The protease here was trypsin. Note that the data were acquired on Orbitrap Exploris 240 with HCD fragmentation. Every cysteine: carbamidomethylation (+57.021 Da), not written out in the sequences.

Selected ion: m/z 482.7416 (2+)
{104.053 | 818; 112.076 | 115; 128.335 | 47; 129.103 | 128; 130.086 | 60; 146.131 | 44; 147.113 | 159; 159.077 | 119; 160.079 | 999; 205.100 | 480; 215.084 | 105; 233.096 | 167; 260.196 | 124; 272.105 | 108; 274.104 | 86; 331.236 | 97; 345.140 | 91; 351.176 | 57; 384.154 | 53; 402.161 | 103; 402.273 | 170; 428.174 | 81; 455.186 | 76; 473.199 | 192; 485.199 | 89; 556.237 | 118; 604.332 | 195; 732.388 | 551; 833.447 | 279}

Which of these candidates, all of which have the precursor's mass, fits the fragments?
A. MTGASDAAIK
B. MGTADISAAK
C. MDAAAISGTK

Option A, MTGASDAAIK. Ion matches (b and y): 8 for A, 3 for B and 2 for C.

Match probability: 99%
What each peak is: {"imm. M": 104.053, "y1-18": 129.103, "y1-17": 130.086, "y1": 147.113, "int(TG)": 159.077, "a2": 205.100, "b2-18": 215.084, "b2": 233.096, "y2": 260.196, "b3-18": 272.105, "int(ASD)": 274.104, "y3": 331.236, "int(ASDA)": 345.140, "y4": 402.273, "y6": 604.332, "y8": 732.388, "y9": 833.447}